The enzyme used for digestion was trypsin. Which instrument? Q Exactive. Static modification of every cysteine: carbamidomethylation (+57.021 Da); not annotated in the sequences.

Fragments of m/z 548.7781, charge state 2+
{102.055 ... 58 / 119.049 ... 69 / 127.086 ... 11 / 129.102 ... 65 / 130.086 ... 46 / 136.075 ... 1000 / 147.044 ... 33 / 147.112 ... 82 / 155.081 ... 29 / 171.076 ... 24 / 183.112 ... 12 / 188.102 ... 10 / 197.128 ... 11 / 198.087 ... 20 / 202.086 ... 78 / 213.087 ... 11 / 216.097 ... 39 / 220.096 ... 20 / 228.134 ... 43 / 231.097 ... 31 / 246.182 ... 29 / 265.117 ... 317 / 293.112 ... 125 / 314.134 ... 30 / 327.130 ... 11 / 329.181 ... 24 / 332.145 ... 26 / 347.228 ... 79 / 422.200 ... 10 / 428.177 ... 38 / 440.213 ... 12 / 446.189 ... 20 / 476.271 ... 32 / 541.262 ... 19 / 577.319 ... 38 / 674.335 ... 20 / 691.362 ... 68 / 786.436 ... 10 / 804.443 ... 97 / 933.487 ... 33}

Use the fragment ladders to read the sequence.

The precursor ion at m/z 548.7781 carries charge 2+, so its neutral mass is 1095.542 Da.

We read the y series from the C-terminus, starting from water plus a proton (19.018):
y1 147.112: +128.094 = K
y2 246.182: +99.070 = V
y3 347.228: +101.046 = T
y4 476.271: +129.043 = E
y5 577.319: +101.048 = T
y6 691.362: +114.043 = N
y7 804.443: +113.081 = L/I
y8 933.487: +129.044 = E
How far from the last y ion to MH+? 163.06 = Y

Matched peptide: YELNTETVK. Calculated mass: 1095.545 Da. Note that the steps do not separate L from I.

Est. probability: 0.99
Peak annotations: 102.055: immonium E; 129.102: y1-H2O+; 130.086: y1-NH3+; 136.075: immonium Y; 147.112: y1+; 188.102: internal-NT-CO; 198.087: internal-NT-H2O; 213.087: internal-TE-H2O; 216.097: internal-NT; 228.134: internal-LN; 231.097: internal-TE; 246.182: y2+; 265.117: a2+; 293.112: b2+; 314.134: internal-TET-H2O; 329.181: internal-LNT; 332.145: internal-TET; 347.228: y3+; 446.189: internal-NTET; 476.271: y4+; 577.319: y5+; 674.335: y6-NH3+; 691.362: y6+; 786.436: y7-H2O+; 804.443: y7+; 933.487: y8+